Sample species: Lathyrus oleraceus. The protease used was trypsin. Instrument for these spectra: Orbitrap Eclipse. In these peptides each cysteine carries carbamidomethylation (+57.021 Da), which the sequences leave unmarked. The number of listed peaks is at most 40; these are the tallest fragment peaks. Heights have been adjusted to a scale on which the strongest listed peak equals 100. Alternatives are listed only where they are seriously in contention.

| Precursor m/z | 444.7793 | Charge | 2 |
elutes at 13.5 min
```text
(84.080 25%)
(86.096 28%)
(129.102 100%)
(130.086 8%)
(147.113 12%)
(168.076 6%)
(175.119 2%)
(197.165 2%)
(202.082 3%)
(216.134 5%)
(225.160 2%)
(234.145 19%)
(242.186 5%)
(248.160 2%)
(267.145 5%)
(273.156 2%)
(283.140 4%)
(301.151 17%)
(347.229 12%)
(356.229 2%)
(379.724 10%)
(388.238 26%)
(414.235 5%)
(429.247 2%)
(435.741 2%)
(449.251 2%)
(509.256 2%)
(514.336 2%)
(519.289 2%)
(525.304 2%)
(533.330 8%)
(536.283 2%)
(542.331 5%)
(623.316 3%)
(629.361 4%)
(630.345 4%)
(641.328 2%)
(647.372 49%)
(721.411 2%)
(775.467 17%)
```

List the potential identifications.
IKNSVISK (0.99)

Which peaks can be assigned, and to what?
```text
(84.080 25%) [immonium K-NH3]
(86.096 28%) [immonium L/I]
(129.102 100%) [y1-H2O+]
(130.086 8%) [y1-NH3+]
(147.113 12%) [y1+]
(168.076 6%) [none]
(175.119 2%) [none]
(197.165 2%) [none]
(202.082 3%) [NS internal]
(216.134 5%) [y2-H2O+]
(225.160 2%) [b2-NH3+]
(234.145 19%) [y2+]
(242.186 5%) [b2+]
(248.160 2%) [none]
(267.145 5%) [none]
(273.156 2%) [none]
(283.140 4%) [NSV-H2O internal]
(301.151 17%) [NSV internal]
(347.229 12%) [y3+]
(356.229 2%) [b3+]
(379.724 10%) [y7-NH3++]
(388.238 26%) [y7++]
(414.235 5%) [NSVI internal]
(429.247 2%) [KNSV internal]
(435.741 2%) [none]
(449.251 2%) [none]
(509.256 2%) [none]
(514.336 2%) [a5+]
(519.289 2%) [none]
(525.304 2%) [b5-NH3+]
(533.330 8%) [y5+]
(536.283 2%) [none]
(542.331 5%) [b5+]
(623.316 3%) [none]
(629.361 4%) [y6-H2O+]
(630.345 4%) [y6-NH3+]
(641.328 2%) [none]
(647.372 49%) [y6+]
(721.411 2%) [none]
(775.467 17%) [y7+]
```

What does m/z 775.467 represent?
That peak, m/z 775.467, is y7+: the last 7 residues (KNSVISK), charge 1+.

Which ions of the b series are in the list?
b2, b3 and b5.

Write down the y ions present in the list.
y1, y2, y3, y5, y6 and y7.